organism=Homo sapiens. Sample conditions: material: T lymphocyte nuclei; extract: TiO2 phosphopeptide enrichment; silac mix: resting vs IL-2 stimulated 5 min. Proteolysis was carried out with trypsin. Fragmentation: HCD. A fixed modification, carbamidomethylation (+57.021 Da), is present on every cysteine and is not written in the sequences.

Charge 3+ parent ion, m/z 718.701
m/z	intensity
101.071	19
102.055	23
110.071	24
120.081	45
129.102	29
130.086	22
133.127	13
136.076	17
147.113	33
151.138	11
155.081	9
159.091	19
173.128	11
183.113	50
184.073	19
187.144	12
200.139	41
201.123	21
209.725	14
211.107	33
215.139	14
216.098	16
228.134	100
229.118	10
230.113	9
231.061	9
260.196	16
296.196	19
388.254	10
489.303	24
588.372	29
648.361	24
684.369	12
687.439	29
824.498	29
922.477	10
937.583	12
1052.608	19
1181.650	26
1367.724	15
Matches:
* LNLDDSQWEDIHVVTGALK isolated at M+1 | 0.90
Calculated mass: 2152.0800 Da; From protein: Rho GTPase-activating protein 15 (ARHGAP15, Q53QZ3); Organism: Homo sapiens
Marked peaks: imm(Q) at 101.07 | imm(E) at 102.06 | imm(H) at 110.07 | y1-H2O at 129.10 | y1-NH3 at 130.09 | y1 at 147.11 | imm(W) at 159.09 | internal VT-CO at 173.13 | internal VT-H2O at 183.11 | a2 at 200.14 | internal VT at 201.12 | b2-NH3 at 211.11 | internal SQ at 216.10 | b2 at 228.13 | internal LD at 229.12 | internal TGA at 230.11 | internal DD at 231.06 | y2 at 260.20 | y4 at 388.25 | y5 at 489.30 | y6 at 588.37 | y12++ at 684.37 | y7 at 687.44 | y8 at 824.50 | y9 at 937.58 | y10 at 1052.61 | y11 at 1181.65 | y12 at 1367.72